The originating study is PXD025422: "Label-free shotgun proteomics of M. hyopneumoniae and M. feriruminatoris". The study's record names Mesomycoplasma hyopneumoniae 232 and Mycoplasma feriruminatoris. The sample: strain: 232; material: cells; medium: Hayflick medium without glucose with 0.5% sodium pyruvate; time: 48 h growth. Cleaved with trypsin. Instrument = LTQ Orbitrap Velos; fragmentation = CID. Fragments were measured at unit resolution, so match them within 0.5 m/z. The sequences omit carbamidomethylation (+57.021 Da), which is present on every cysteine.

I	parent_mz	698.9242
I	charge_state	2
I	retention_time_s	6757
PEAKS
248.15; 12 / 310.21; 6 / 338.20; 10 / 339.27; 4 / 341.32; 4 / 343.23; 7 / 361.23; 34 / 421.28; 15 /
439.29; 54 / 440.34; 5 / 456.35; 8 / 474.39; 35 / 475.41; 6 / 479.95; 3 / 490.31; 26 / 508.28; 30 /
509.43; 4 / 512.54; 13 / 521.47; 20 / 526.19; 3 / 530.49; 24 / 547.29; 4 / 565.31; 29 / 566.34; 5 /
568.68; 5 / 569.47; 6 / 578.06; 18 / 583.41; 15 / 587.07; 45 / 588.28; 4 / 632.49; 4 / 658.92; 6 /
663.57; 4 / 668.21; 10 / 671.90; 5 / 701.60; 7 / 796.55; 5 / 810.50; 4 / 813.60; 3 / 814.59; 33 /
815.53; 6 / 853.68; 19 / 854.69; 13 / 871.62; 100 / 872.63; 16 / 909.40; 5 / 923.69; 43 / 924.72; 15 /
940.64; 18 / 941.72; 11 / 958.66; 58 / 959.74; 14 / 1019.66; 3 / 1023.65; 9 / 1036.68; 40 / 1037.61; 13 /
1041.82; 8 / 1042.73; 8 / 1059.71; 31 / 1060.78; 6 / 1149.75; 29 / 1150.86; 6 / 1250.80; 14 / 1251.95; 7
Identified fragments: 248.15 is y2 +TK, 361.23 is y3 +L, 474.39 is y4 +L, 701.60 is y6 +NI, 814.59 is y7 +L, 871.62 is y8 +G, 958.66 is y9 +S, 479.95 is y9++, 1059.71 is y10 +T, 530.49 is y10++, 587.07 is y11++ +I, 338.20 is b3 +[-17.0265]-QII, 439.29 is b4 +T, 583.41 is b6 +SG, 810.50 is b8 +LN, 923.69 is b9 +I, 1036.68 is b10 +L, 1149.75 is b11 +L, 1250.80 is b12 +T, 343.23 is y3-H2O, 456.35 is y4-H2O, 569.47 is y5-H2O, 796.55 is y7-H2O, 853.68 is y8-H2O, 940.64 is y9-H2O, 521.47 is y10-H2O++, 578.06 is y11-H2O++, 421.28 is b4-H2O, 508.28 is b5-H2O, 565.31 is b6-H2O, 1019.66 is b10-NH3, 310.21 is a3, 440.34 is b4 isotope, 475.41 is y4 isotope, 815.53 is y7 isotope, 854.69 is y8-H2O isotope, 872.63 is y8 isotope, 924.72 is b9 isotope, 941.72 is y9-H2O isotope, 959.74 is y9 isotope, 1037.61 is b10 isotope, 1060.78 is y10 isotope, 1150.86 is b11 isotope, 1251.95 is b12 isotope
Match: [-17.0265]-QIITSGLNILLTK (almost certain)
PTMs: cyclisation to pyroglutamate on the N-terminus | Elemental formula: C64H113N15O19 | Theoretical neutral mass: 1395.8337 Da | Mass error: +0.1 ppm | Bond coverage: 11 of 12 | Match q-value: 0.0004 | Source protein: Small ribosomal subunit protein uS11 (rpsK, Q601J0) | Residues: 99-111 | Species: Mesomycoplasma hyopneumoniae | Measured neutral mass: 1395.834 Da | Order not fixed by the main ion series: Q1-I2